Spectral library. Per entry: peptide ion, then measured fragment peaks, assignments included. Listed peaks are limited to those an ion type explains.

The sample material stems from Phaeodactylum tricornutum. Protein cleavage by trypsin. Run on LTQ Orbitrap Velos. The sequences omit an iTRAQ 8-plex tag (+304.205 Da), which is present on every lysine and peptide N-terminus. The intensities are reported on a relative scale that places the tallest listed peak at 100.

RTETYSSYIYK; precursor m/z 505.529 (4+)
136.075  100.0 (immonium Y)
307.692  15.1 (y2 2+)
451.313  59.4 (y1)
478.254  5.1 (b5 2+)
512.764  6.6 (b6-H2O 2+)
521.772  9.6 (b6 2+)
556.285  52.1 (b7-H2O 2+)
562.348  5.9 (b2)
565.290  54.6 (b7 2+)
614.376  48.2 (y2)
637.816  31.3 (b8-H2O 2+)
646.820  25.2 (b8 2+)
774.444  9.7 (b4-H2O)
1111.566  9.3 (b7-H2O)
1129.574  10.1 (b7)
Posterior probability: 99%

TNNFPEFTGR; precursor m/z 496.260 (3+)
353.680  23.0 (y6 2+)
406.254  5.1 (b1)
463.226  4.3 (y4-NH3)
480.256  10.5 (y4)
520.299  12.3 (b2)
609.298  8.9 (y5)
634.341  56.9 (b3)
706.348  100.0 (y6)
781.413  11.0 (b4)
Posterior probability: 90%